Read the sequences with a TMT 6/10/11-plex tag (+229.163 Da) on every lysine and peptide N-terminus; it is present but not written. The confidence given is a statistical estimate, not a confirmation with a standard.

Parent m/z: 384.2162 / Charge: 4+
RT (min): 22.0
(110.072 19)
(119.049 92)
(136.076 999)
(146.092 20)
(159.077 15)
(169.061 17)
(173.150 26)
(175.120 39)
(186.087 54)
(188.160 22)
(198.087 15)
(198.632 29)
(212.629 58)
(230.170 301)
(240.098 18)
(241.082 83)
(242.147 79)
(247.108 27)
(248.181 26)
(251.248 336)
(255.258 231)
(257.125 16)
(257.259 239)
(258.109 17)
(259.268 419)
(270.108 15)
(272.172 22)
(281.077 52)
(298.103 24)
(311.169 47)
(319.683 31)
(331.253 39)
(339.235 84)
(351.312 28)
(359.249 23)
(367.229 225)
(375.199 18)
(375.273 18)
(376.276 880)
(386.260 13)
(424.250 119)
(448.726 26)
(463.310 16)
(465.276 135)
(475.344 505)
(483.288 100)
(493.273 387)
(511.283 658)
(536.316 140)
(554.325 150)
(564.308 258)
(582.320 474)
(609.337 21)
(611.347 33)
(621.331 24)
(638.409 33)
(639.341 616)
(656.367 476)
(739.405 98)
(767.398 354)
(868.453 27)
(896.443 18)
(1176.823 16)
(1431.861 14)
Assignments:
110.072	H immonium
136.076	Y immonium
159.077	SA internal
186.087	GQ internal
212.629	b2^2
230.170	cleaved tag
240.098	QE-H2O internal
257.125	AGQ internal
258.109	QE internal
311.169	b5-H2O^2
339.235	a1
359.249	y1-NH3
367.229	b1
375.199	b6-H2O^2
376.276	y1
424.250	b2
448.726	b7^2
475.344	y2
483.288	a3
493.273	b3-H2O
511.283	b3
554.325	a4
564.308	b4-H2O
582.320	b4
611.347	a5
621.331	b5-H2O
638.409	y3
639.341	b5
739.405	a6
767.398	b6
868.453	a7
896.443	b7
Interpretation: HGSAGQEYVK
Match confidence: 99%
Mods: only the fixed ones; Chemical formula: C62[13C]8H110N16[15N]2O20; Monoisotopic mass: 1532.8353 Da; Mass error: +0.3 ppm; Cleavages seen: 9 of 9

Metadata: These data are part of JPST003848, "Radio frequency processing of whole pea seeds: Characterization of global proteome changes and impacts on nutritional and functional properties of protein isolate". This one is from Lathyrus oleraceus subsp. oleraceus. Conditions of this sample: material: seed protein isolate. Proteolysis: trypsin. Instrument | Q Exactive.